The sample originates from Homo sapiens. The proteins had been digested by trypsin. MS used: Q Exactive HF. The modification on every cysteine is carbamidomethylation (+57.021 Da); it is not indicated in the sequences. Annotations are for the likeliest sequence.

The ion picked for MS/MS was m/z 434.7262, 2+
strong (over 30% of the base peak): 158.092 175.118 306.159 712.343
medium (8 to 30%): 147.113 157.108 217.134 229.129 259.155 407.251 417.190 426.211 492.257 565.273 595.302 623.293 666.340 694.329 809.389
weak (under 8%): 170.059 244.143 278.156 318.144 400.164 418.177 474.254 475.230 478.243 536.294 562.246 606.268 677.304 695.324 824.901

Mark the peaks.
175.12 (y1+) | 478.24 (y4+) | 565.27 (y5+) | 712.34 (y6+) | 492.26 (b4+) | 623.29 (b5+) | 694.33 (b6+) | 157.11 (y1-H2O+) | 158.09 (y1-NH3+) | 229.13 (y2-NH3+) | 695.32 (y6-NH3+) | 474.25 (b4-H2O+) | 475.23 (b4-NH3+) | 606.27 (b5-NH3+) | 677.30 (b6-NH3+) | 595.30 (a5+) | 666.34 (a6+) | 426.21 (p-NH3++)

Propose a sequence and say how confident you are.
RFSTMAR - 99%

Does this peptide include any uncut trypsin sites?
1 (after R1).

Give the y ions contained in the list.
y1, y4, y5 and y6.